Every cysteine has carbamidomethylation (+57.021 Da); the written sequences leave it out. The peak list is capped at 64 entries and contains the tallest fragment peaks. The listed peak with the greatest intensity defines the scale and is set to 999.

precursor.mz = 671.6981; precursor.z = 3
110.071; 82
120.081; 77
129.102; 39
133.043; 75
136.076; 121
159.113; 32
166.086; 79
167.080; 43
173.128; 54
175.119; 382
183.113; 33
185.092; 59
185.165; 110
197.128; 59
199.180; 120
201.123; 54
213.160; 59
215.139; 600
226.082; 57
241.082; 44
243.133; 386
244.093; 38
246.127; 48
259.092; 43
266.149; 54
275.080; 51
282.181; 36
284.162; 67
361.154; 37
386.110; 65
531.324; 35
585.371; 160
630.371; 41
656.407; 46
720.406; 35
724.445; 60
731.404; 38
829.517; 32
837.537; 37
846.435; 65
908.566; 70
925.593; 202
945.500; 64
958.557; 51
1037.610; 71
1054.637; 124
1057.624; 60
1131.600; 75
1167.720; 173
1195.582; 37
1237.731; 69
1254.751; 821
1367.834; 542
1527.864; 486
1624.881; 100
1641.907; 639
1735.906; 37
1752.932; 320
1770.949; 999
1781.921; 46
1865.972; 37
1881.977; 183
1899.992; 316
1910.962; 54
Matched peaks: 133.04 is C(cam) immonium, 167.08 is internal-PS-H2O, 173.13 is internal-LS-CO, 175.12 is y1, 183.11 is internal-LS-H2O, 185.09 is internal-PS, 201.12 is internal-LS, 215.14 is a2, 226.08 is internal-EN-H2O, 241.08 is internal-EE-H2O, 243.13 is b2, 244.09 is internal-EN, 259.09 is internal-EE, 275.08 is internal-NC, 361.15 is internal-CLS, 585.37 is y5, 724.45 is y6-NH3, 837.54 is y7-NH3, 908.57 is y8-NH3, 925.59 is y8, 1037.61 is y9-NH3, 1054.64 is y9, 1167.72 is y10, 1237.73 is y11-NH3, 1254.75 is y11, 1367.83 is y12, 1527.86 is y13, 1624.88 is y14-NH3, 1641.91 is y14, 1752.93 is y15-H2O, 1770.95 is y15, 1881.98 is y16-H2O, 1899.99 is y16
Candidate: LEENCLSLEAIRPSLLR
Certainty: almost certain
Error: +0.0 ppm; Explained intensity: 80%; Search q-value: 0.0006; Organism: Spodoptera frugiperda; Precursor neutral mass: 2012.072 Da; Residues the ladder does not order: A10-R12, P13-L16

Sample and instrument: The study covers Spodoptera frugiperda and Trichoplusia ni. The sample: strain: Sf21; material: cells; extract: tryptic peptides, high pH reversed-phase prefractionated; method: MaxQuant Andromeda peak list, HCD FTMS. Proteolysis was carried out with trypsin. Processing: isotope clusters collapsed and converted to charge 1; other peaks left as measured.